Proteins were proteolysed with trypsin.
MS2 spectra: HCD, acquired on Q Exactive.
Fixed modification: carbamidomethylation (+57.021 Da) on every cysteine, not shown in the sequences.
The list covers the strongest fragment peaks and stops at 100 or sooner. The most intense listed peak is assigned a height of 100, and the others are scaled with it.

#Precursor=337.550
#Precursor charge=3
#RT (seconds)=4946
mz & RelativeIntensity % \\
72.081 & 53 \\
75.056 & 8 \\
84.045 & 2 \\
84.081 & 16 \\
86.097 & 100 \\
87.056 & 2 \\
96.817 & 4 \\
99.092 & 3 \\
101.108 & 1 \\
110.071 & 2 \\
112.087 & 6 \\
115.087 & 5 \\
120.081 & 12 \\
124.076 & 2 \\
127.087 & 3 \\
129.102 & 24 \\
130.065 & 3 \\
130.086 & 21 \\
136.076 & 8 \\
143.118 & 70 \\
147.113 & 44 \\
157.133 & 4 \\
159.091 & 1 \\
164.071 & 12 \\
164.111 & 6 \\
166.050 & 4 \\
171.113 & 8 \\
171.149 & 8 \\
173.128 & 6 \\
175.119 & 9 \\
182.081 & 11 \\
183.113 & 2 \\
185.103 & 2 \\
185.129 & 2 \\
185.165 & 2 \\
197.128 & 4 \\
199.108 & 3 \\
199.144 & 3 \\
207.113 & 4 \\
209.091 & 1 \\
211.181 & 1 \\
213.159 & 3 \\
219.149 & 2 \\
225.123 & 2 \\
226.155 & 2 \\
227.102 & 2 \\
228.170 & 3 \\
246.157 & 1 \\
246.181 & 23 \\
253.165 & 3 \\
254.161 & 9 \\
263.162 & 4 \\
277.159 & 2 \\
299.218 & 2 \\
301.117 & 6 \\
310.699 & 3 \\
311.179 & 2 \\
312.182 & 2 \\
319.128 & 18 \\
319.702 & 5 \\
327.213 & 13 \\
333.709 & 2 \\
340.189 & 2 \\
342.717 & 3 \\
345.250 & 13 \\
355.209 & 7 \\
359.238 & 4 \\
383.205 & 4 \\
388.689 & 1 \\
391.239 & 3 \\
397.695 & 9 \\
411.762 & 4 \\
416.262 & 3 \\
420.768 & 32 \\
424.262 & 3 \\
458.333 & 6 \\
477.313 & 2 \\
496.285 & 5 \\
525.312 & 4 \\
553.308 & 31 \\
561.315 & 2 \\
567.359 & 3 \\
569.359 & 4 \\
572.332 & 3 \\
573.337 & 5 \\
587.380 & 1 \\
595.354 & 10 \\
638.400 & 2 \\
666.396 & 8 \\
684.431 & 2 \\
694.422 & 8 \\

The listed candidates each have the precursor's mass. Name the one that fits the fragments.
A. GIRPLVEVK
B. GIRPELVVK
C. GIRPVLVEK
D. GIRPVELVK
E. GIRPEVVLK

B, peptide GIRPELVVK. Ion matches (b and y): 11 for A, 17 for B, 10 for C, 11 for D and 13 for E.

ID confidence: confident
Fragment matches:
| m/z | ion |
|---|---|
| 147.113 | y1 |
| 246.181 | y2 |
| 345.250 | y3 |
| 173.128 | y3++ |
| 458.333 | y4 |
| 587.380 | y5 |
| 684.431 | y6 |
| 342.717 | y6++ |
| 420.768 | y7++ |
| 477.313 | y8++ |
| 171.113 | b2 |
| 327.213 | b3 |
| 164.111 | b3++ |
| 424.262 | b4 |
| 553.308 | b5 |
| 277.159 | b5++ |
| 666.396 | b6 |
| 129.102 | y1-H2O |
| 130.086 | y1-NH3 |
| 228.170 | y2-H2O |
| 569.359 | y5-H2O |
| 333.709 | y6-H2O++ |
| 411.762 | y7-H2O++ |
| 143.118 | a2 |
| 299.218 | a3 |
| 525.312 | a5 |
| 638.400 | a6 |
| 171.149 | internal VV-CO |
| 185.165 | internal LV-CO |
| 199.108 | internal PE-CO |
| 199.144 | internal VV |
| 209.091 | internal PE-H2O |
| 213.159 | internal LV |
| 227.102 | internal PE |
| 254.161 | internal RP |
| 340.189 | internal PEL |
| 383.205 | internal RPE |
| 496.285 | internal IRPE |
| 72.081 | imm(V) |
| 84.045 | imm(E-H2O) |
| 84.081 | imm(K-NH3) |
| 86.097 | imm(L/I) |
| 101.108 | imm(K) |
| 112.087 | imm(R-NH3) |